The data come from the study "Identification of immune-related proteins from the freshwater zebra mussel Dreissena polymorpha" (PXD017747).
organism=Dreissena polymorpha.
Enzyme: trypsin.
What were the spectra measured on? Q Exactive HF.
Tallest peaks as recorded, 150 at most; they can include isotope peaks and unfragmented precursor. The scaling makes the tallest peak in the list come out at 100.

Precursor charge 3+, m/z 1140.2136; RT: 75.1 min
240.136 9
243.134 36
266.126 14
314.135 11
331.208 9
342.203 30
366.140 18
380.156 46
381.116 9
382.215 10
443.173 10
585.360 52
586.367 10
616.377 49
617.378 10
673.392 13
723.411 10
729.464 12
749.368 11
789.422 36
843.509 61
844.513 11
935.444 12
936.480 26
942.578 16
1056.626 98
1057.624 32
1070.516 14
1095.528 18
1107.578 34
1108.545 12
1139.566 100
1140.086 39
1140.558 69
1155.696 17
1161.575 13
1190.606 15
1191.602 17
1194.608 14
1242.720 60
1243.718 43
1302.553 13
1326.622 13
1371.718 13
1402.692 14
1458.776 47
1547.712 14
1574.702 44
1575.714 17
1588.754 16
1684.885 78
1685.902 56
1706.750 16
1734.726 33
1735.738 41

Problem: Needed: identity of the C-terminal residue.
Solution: Residue: arginine (R).

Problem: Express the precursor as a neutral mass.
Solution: 3417.619 Da, where the mass equals 3 times (m/z − 1.00728).

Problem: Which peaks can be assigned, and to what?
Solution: y5 at 616.38; y6 at 729.46; y7 at 843.51; y8 at 942.58; y9 at 1056.63; y10 at 1155.70; y11 at 1242.72; y13 at 1458.78; y15 at 1684.89; b3 at 342.20; b6 at 723.41; b9 at 1095.53; b10 at 1194.61; b13 at 1574.70; b14 at 1734.73; a14 at 1706.75; internal PES at 314.14; y5 M+1 at 617.38; y7 M+1 at 844.51; y9 M+1 at 1057.62; y11 M+1 at 1243.72; b13 M+1 at 1575.71; y15 M+1 at 1685.90; b14 M+1 at 1735.74

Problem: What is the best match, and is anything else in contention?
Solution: LIDPQRPC[+57.0215]DVC[+57.0215]GYC[+57.0215]PESESVNVNISLLQR
Confidence in the match: firm

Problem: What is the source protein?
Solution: NTR domain-containing protein (DPMN_172131, A0A9D4E2J1), residues 1409 to 1437.

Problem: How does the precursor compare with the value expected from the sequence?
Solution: A theoretical m/z of 1140.2111 puts the error at +2.2 ppm.

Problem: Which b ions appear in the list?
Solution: b3, b6, b9, b10, b13 and b14.

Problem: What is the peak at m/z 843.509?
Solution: You are looking at y7 at m/z 843.509, which corresponds to the last 7 residues (NISLLQR), charge 1+.